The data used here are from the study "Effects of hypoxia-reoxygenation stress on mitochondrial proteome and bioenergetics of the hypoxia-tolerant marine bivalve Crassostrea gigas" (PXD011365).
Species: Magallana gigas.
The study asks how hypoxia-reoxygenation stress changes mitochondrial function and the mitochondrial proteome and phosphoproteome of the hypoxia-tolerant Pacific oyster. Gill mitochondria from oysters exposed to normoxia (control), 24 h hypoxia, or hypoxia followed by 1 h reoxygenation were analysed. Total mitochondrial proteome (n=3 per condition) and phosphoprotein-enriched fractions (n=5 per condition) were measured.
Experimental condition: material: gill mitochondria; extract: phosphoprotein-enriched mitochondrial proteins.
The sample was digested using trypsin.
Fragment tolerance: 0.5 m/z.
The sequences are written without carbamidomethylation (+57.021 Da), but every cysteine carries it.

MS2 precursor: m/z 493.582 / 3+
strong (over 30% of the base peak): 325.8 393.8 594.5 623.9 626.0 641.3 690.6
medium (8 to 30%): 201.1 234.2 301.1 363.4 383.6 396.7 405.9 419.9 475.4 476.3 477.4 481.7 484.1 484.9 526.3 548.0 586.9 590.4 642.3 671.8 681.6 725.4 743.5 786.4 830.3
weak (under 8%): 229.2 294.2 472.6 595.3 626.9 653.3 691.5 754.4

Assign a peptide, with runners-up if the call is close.
VERPQDIDMFTK 99%

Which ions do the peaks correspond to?
a2 = 201.1; b2 = 229.2; b6 2+ = 363.4; b7 2+ = 419.9; y4 = 526.3; y9 2+ = 548.0; y10 2+ = 626.0; y5 = 641.3; y5 isotope = 642.3; y11 2+ = 690.6; b6 = 725.4; y6 = 754.4

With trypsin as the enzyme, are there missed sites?
The peptide contains none.

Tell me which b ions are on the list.
b2, b6 and b7.

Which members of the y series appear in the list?
y4, y5, y6, y9, y10 and y11.